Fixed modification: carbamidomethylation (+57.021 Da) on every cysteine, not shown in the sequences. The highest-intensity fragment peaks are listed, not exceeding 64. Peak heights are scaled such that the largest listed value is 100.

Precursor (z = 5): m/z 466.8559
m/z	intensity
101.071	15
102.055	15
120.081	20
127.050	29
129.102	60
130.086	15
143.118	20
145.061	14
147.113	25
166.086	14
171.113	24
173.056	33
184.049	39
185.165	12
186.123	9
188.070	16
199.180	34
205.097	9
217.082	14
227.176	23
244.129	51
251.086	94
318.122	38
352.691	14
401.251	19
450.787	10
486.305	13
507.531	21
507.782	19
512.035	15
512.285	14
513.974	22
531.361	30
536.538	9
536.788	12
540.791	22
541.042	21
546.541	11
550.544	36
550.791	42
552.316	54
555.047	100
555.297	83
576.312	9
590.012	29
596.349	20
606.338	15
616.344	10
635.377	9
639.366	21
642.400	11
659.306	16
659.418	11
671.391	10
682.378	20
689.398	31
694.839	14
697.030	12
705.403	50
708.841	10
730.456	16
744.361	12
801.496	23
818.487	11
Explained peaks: Imm-Q 101.071; Imm-E 102.055; y_1-H2O 129.102; y_1-NH3 130.086; a_2 143.118; y_1 147.113; b_2 171.113; y_8^2 401.251; y_9^2 450.787; y_10^2 486.305; y_5 531.361; y_17^3 596.349; y_12^2 616.344; y_18^3 639.366; y_6-NH3 642.400; y_6 659.418; y_19^3 682.378; y_7 730.456; y_8 801.496
Putative IDs: {"LGDEETVRKAMEAVAAQGKAKK": "99%"}
Modified residues: none; Chemical formula: C98H172N30O33S; Monoisotopic mass: 2329.2424 Da; Precursor error: +0.3 ppm; Explained intensity: 24%; Bonds covered: 12 of 21; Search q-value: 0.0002; Protein match: Phosphoglycerate mutase 1 (PGAM1, P18669); Protein positions: 233-254; Organism: Homo sapiens; Measured neutral mass: 2329.243 Da; Residues whose order the peaks leave open: L1-G2, T6-A10, M11-E12, G18-K21

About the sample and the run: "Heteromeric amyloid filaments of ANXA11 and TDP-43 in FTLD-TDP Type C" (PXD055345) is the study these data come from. Source organism: Homo sapiens. Protease used: chymotrypsin. Setup: Q Exactive Plus, HCD.